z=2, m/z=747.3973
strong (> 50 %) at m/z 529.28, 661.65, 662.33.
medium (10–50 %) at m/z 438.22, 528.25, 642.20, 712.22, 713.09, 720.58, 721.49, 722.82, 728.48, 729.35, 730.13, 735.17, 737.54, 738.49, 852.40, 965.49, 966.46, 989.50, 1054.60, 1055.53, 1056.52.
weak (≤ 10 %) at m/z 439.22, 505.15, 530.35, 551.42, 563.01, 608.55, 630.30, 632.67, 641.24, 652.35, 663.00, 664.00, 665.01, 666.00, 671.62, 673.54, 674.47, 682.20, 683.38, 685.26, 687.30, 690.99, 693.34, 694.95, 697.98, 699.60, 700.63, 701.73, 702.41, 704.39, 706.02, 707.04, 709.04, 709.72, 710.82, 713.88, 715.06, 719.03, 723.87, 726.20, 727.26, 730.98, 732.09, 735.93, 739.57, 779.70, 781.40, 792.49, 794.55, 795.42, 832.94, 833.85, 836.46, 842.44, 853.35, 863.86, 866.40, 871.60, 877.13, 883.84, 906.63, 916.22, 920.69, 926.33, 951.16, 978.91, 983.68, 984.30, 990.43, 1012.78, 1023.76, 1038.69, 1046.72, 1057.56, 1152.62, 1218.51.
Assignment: LVEYFEAIPGVEK
Estimated confidence: low, 50%
Close rivals: IVEYFEAIPGVEK, low, 50%
Peak labels (best match): 505.15 -> b4; 529.28 -> y5; 530.35 -> y5 M+1; 641.24 -> y11(2+); 652.35 -> b5; 738.49 -> parent-18(2+); 781.40 -> b6; 842.44 -> y8; 852.40 -> b7; 853.35 -> b7 M+1; 965.49 -> b8; 966.46 -> b8 M+1; 989.50 -> y9; 990.43 -> y9 M+1; 1152.62 -> y10

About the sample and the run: Proteolytic enzyme: trypsin. Fragmentation was carried out by CID. MS2 resolution: low (0.5 m/z tolerance).